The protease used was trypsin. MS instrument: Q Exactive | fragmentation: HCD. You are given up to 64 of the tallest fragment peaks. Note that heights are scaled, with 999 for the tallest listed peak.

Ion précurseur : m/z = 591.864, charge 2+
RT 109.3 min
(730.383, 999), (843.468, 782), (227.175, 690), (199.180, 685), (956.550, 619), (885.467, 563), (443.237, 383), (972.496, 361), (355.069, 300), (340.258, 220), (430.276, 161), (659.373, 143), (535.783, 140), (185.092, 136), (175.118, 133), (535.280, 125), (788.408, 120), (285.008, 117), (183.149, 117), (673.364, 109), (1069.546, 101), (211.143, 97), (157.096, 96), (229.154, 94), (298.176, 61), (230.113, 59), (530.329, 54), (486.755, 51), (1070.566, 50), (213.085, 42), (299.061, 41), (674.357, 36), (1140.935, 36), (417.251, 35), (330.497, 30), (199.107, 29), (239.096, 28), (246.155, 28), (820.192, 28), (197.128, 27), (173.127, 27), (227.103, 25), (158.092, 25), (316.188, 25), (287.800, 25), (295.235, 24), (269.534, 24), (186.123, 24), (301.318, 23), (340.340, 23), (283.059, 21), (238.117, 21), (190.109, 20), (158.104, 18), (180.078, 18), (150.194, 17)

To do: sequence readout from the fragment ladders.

The precursor at m/z 591.864 with charge 2+ has a neutral mass of 1181.713 Da.

Starting from water plus a proton (19.018), the y series reads from the C-terminus:
y1 175.118: +156.100 = R
y2 246.155: +71.037 = A
y4 430.276: +184.121 = a gap that fits A + L/I (order open)
y6 673.364: +243.088 = a gap that fits D + Q, or E + N, or G + W (order open)
y7 730.383: +57.019 = G
y8 843.468: +113.085 = L/I
y9 956.550: +113.082 = L/I
From the last y ion to the whole peptide (MH+): 226.17 = a mass that would fit L/I + L/I

The b ladder begins at 1.007 (a proton) and is read from the N-terminus:
b2 227.175: +226.168 = a mass that would fit L/I + L/I
b3 340.258: +113.083 = L/I

From these steps alone: [226.168]LLG[243.088][184.121]AR. Any L could be I.

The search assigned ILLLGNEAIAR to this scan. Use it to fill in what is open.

- IL: calculated 226.168, observed 226.168
- NE: calculated 243.086, observed 243.088
- AI: calculated 184.121, observed 184.121
The peptide's calculated mass is 1181.713 Da.

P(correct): 99%
Annotation: y(7) (730.383), y(8) (843.468), b(2) (227.175), a(2) (199.180), y(9) (956.550), b(3) (340.258), y(4) (430.276), y(1) (175.118), y(6) (673.364), y(2) (246.155), y(1)-NH3 (158.092)